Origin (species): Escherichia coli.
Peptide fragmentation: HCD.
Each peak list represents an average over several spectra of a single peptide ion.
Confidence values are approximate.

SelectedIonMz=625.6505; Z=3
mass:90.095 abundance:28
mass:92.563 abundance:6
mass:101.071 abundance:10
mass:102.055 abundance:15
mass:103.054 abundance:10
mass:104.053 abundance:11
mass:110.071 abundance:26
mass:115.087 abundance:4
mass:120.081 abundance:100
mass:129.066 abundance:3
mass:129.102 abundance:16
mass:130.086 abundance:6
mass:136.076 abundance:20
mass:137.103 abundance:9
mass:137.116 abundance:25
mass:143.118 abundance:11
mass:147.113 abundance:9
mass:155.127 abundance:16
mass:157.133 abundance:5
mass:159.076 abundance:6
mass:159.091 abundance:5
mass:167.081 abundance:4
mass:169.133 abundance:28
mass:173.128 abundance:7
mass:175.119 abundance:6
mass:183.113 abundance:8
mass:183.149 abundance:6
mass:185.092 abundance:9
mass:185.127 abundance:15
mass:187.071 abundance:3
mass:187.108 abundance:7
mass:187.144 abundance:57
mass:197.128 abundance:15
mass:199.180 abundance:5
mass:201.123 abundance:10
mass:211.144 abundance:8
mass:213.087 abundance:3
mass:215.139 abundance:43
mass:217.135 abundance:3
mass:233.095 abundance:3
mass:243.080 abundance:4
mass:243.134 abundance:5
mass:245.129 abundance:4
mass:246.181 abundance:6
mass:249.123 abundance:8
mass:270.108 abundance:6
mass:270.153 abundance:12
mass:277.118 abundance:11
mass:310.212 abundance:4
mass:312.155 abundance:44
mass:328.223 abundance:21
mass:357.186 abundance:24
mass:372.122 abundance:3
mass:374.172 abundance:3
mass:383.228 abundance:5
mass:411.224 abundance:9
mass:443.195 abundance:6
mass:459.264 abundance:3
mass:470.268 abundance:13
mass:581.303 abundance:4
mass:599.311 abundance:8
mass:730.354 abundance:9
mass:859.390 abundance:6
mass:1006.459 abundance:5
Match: TIIMPVDVFEMELSDK[+8.0142] (0.99)
Modifications: a heavy SILAC label on K16
Formula: C77[13C]6H135N15[15N]2O27S2
Bonds covered: 11 of 15
Stretches of unproven order: T1-I2, P5-V8
Fragment ions: 102.06 = imm(E), 104.05 = imm(M), 120.08 = imm(F), 137.12 = y1-H2O, 155.13 = y1, 173.13 = internal LS-CO, 183.11 = internal LS-H2O, 187.14 = a2, 197.13 = b2-H2O, 201.12 = internal LS, 215.14 = b2, 217.14 = internal IM-CO, 243.13 = internal EL, 245.13 = internal IM, 249.12 = internal FE-CO, 270.15 = y2, 277.12 = internal FE, 310.21 = b3-H2O, 312.16 = internal PVD, 328.22 = b3, 357.19 = y3, 374.17 = internal MEL, 411.22 = internal PVDV, 443.20 = internal MPVD, 459.26 = b4, 470.27 = y4, 581.30 = y5-H2O, 599.31 = y5, 730.35 = y6, 859.39 = y7, 1006.46 = y8